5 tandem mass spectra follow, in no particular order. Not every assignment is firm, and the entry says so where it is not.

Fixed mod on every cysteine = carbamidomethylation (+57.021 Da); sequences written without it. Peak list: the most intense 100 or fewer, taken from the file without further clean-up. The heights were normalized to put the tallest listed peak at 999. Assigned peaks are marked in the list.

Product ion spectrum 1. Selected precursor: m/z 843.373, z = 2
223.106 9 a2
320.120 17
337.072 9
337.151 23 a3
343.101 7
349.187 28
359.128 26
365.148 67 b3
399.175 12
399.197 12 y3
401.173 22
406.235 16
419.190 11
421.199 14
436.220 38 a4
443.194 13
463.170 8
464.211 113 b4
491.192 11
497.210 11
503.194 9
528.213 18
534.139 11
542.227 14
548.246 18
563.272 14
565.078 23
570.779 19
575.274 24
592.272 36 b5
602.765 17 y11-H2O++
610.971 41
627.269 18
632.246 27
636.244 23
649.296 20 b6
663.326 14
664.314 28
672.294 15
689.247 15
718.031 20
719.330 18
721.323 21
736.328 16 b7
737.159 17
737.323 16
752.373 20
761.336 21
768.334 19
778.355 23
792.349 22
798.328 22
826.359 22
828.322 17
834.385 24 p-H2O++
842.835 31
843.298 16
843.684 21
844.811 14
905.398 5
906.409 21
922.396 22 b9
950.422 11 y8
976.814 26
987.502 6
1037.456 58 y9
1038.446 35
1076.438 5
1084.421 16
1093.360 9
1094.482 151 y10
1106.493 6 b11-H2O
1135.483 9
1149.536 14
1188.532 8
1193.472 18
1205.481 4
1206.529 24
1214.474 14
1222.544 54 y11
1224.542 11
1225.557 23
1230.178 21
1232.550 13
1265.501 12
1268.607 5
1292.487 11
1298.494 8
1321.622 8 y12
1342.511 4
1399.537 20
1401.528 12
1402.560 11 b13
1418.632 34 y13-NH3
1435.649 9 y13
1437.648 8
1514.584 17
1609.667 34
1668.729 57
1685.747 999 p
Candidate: SYNVQGSGETTYDHK, firm, 99%
Chemical formula: C71H104N20O28; Bonds covered: 9 of 14; Stretches of unproven order: S1-Y2, G8-E9, T10-Y12, H14-K15

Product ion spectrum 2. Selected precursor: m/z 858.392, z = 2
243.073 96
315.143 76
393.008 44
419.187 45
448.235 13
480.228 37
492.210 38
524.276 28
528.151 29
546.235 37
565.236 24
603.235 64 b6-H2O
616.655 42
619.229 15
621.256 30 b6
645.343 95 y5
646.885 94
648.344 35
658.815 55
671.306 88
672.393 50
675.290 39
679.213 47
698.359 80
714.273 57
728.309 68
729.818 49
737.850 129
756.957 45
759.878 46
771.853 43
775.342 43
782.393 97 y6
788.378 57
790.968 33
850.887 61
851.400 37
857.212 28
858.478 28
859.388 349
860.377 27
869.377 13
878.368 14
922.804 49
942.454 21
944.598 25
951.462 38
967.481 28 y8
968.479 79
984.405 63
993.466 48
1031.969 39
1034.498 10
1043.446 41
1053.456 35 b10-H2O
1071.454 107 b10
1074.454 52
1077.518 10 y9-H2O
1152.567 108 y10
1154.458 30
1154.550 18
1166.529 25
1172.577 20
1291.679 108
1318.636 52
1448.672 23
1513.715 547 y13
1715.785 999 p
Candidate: SDPTYGQQGHPNTWK, fair, 65%

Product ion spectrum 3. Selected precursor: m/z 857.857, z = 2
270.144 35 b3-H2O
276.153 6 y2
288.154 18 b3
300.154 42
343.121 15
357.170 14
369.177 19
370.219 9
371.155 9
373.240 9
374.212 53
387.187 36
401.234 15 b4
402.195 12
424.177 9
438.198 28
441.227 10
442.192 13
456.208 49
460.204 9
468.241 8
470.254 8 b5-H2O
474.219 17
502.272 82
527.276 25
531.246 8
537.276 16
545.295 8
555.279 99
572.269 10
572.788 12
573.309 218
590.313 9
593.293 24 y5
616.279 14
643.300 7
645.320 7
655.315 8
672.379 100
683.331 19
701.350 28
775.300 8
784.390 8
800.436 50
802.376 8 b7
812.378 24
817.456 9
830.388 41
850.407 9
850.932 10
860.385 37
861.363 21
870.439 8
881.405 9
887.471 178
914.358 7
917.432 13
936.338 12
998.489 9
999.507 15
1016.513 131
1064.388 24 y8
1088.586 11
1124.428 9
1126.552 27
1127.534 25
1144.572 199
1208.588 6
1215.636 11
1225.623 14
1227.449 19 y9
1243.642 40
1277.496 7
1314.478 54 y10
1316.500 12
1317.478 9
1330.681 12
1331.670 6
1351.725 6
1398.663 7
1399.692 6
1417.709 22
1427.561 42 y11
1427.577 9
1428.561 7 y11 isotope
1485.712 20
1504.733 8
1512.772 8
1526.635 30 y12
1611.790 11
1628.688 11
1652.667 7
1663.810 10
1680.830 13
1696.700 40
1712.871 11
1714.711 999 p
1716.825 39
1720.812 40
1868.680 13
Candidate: STVISYECCPGYEK with a sodium ion in place of a proton (+21.982 Da) (unlocalised), tentative, 40%

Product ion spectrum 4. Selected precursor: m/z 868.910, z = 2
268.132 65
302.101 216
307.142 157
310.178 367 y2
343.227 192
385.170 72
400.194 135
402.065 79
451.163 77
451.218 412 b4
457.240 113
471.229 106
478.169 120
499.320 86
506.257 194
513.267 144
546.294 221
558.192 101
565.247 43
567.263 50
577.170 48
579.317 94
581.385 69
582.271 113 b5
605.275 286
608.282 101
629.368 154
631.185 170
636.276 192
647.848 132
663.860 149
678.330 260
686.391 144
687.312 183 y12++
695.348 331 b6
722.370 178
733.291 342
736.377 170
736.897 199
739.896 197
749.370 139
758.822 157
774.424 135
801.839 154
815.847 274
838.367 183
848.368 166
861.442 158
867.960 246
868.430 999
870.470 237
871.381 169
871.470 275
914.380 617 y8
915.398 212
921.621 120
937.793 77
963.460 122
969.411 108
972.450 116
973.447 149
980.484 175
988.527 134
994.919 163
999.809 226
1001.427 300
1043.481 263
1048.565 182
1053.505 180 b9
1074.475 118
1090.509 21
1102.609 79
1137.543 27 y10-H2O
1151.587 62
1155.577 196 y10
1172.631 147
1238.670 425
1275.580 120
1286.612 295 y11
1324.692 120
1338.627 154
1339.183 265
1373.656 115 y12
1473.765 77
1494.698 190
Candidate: SLYSMIKN[+0.9840]DTSGEYK, good, 90%
Chemical formula: C75H117N17O28S; Bonds covered: 7 of 14; Stretches of unproven order: S1-Y3, N8-D9, T10-E13, Y14-K15

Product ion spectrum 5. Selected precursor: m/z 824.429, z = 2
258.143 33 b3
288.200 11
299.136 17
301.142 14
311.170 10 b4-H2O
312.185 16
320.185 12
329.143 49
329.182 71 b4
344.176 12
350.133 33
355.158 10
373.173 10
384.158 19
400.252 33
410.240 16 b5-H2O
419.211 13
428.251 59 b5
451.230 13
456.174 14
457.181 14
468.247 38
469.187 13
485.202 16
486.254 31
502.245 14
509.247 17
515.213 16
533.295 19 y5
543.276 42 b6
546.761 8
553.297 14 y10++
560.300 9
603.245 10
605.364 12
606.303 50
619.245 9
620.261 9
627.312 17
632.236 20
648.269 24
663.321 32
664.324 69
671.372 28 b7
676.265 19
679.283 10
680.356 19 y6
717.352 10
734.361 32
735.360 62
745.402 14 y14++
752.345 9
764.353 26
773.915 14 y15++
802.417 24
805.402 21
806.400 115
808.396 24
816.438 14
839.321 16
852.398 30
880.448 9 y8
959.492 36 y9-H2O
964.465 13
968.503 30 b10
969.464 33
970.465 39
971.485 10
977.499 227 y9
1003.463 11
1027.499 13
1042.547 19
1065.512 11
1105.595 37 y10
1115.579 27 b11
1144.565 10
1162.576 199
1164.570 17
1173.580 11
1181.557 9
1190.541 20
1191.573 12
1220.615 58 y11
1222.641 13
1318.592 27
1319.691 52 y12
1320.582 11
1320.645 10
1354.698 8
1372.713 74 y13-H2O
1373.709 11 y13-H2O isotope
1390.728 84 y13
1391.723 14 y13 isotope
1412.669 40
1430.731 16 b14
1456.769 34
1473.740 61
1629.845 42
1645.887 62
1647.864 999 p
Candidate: TGVAVN[+0.9840]KPAEFTVDAK, firm, 99%
Chemical formula: C73H118N18O25; Bonds covered: 11 of 15; Stretches of unproven order: A9-E10, T12-D14, A15-K16

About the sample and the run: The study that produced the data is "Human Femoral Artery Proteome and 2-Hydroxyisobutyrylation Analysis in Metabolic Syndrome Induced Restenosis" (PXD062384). Origin (species): Homo sapiens. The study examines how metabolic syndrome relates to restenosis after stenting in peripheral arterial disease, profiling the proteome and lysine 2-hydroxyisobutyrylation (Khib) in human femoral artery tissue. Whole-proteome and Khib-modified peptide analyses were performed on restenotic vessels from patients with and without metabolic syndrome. Tissue ground in liquid nitrogen, lysed in Triton X-100 buffer with protease inhibitors, acetone precipitated, trypsin digested, reduced and alkylated, desalted on Strata X SPE; Khib peptide enrichment for the modification analysis; timsTOF Pro LC-MS/MS. Protein cleavage by trypsin. The measurements were made on timsTOF Pro. Fragment m/z values are singly charged equivalents where a charge could be assigned, and as recorded otherwise.